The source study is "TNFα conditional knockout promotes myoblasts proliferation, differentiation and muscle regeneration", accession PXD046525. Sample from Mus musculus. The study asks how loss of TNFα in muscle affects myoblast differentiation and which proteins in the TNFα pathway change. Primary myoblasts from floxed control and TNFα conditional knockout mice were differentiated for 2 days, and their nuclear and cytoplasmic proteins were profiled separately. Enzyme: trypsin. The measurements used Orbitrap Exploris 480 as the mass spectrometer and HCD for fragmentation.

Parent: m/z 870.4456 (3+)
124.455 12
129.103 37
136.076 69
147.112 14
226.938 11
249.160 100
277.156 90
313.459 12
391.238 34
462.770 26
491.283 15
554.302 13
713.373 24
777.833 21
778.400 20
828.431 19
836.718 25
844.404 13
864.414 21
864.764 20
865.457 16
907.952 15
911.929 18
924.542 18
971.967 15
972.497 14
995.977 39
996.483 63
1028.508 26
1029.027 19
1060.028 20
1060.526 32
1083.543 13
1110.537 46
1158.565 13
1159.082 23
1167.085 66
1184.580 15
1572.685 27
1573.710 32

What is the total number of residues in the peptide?
Peptide length = 23 residues.

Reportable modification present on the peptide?
Yes. Modification entry: carbamidomethylation on C17.

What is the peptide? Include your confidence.
YLLTKPAHIGSEDTGAC(cam)QLYMLK
Confidence in the match: firm, 99%

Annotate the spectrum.
ion	m/z
y1	147.112
y3	391.238
y4	554.302
y9	1083.543
y10	1184.580
y14	1572.685
y16^2+	911.929
y18^2+	995.977
y19^2+	1060.028
y20^2+	1110.537
y21^2+	1167.085
b2	277.156
b4	491.283
b8	924.542
b8^2+	462.770
b13^2+	713.373
b17^2+	907.952
b18^2+	971.967
b19^2+	1028.508
y1-H2O	129.103
y21-NH3^2+	1158.565
a2	249.160
p-NH3^3+	864.764
immonium Y	136.076
y18^2+ iso1	996.483
y19^2+ iso1	1060.526

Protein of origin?
von Willebrand factor A domain-containing protein 8 (Vwa8, Q8CC88), residues 1290 to 1312.

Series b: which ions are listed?
b2, b4, b8, b13, b17, b18 and b19.

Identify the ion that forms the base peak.
At m/z 249.160: a2, corresponding to the first 2 residues (YL), charge 1+, minus CO.

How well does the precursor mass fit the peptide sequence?
The expected m/z is 870.4416, making the error +4.6 ppm.